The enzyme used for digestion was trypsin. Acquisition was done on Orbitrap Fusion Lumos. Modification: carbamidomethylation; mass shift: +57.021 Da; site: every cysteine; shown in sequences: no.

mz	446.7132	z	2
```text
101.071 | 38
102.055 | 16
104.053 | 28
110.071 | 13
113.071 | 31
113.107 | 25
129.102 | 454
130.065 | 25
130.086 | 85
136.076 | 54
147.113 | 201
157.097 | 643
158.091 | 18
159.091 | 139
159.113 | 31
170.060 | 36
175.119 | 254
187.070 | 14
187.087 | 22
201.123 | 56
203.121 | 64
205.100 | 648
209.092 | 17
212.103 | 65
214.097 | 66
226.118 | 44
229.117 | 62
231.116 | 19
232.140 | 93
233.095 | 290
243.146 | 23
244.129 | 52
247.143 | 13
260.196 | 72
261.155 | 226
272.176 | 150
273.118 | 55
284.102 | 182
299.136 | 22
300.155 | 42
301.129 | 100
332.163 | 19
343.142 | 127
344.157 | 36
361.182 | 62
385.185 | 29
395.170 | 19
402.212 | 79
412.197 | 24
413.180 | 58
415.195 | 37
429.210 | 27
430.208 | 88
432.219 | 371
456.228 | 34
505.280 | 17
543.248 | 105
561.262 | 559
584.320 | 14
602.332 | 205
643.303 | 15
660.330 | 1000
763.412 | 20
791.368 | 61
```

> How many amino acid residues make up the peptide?
Its length is 8 residues.

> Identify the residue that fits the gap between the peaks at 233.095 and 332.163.
The match is valine (V): gap 99.068, residue mass 99.068.

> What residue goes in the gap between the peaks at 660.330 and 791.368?
Observed difference: 131.038. Matching residue: methionine (M). Residue mass: 131.040.

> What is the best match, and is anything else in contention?
TMVEAADR, almost certain, 99%

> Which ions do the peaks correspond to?
immonium E (102.055), immonium M (104.053), y1-NH3 (158.091), y1 (175.119), int AD (187.070), int VE-CO (201.123), int MV-CO (203.121), a2 (205.100), int VE (229.117), int MV (231.116), b2 (233.095), y2-NH3 (273.118), int VEA (300.155), b3 (332.163), y3-NH3 (344.157), y3 (361.182), y4-NH3 (415.195), y4 (432.219), y5-H2O (543.248), y5 (561.262), y6-NH3 (643.303), y6 (660.330), y7 (791.368)

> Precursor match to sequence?
Calc. m/z 446.7133, error -0.2 ppm.

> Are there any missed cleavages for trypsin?
The peptide contains none.